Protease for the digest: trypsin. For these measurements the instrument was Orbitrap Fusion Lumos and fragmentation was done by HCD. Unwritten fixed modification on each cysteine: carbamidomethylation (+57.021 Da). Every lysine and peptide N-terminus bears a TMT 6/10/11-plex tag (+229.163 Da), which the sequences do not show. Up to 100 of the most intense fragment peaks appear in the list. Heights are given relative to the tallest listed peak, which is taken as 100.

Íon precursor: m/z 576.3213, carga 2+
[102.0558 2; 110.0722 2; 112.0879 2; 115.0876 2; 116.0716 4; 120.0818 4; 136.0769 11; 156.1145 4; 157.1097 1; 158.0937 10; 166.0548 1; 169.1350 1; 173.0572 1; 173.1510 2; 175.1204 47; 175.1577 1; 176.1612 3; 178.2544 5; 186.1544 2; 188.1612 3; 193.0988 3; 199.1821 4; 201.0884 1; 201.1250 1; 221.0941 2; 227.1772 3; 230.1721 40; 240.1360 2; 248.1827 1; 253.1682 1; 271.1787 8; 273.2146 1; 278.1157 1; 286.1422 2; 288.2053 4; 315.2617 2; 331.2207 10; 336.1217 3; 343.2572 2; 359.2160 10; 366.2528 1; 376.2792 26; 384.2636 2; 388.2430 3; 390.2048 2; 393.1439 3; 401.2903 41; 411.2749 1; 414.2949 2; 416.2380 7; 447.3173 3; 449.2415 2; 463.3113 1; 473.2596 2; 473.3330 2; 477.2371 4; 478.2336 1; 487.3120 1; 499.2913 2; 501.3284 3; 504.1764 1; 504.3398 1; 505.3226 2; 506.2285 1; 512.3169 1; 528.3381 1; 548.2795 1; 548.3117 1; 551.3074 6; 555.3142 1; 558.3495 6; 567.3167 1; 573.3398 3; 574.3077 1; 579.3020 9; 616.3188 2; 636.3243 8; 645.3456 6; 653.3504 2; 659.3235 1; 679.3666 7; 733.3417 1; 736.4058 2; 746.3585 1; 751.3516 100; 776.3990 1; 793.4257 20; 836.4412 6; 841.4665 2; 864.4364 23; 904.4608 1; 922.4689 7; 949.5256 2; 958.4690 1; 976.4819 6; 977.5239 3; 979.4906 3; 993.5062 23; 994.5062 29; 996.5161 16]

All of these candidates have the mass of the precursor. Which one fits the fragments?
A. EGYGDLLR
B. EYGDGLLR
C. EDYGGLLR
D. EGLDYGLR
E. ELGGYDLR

Pick A, EGYGDLLR.

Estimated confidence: 99%
Peak labels:
ion	m/z
b5	751.3516
y1	175.1204
y3	401.2903
whole tag	230.1721
b6	864.4364
y7	793.4257
Imm-Y	136.0769
y1-17	158.0937
a1	331.2207
b1	359.2160
b3	579.3020
b4	636.3243
y2-17	271.1787
b2	416.2380
a3	551.3074
a6	836.4412
internal-LL-28	199.1821
y2	288.2053
internal-LL	227.1772
internal-GY-28	193.0988
internal-GYGD	393.1439
y5	573.3398
a2	388.2430
internal-YGD	336.1217
b7	977.5239
y3-17	384.2636
internal-GDL	286.1422
internal-GY	221.0941
Imm-R-17	112.0879
a7	949.5256
y4-17	499.2913
Imm-E	102.0558
y6	736.4058
internal-GD	173.0572
y7-17	776.3990
y1-18	157.1097
precursor-18(2+)	567.3167
internal-GYG	278.1157
b5-18	733.3417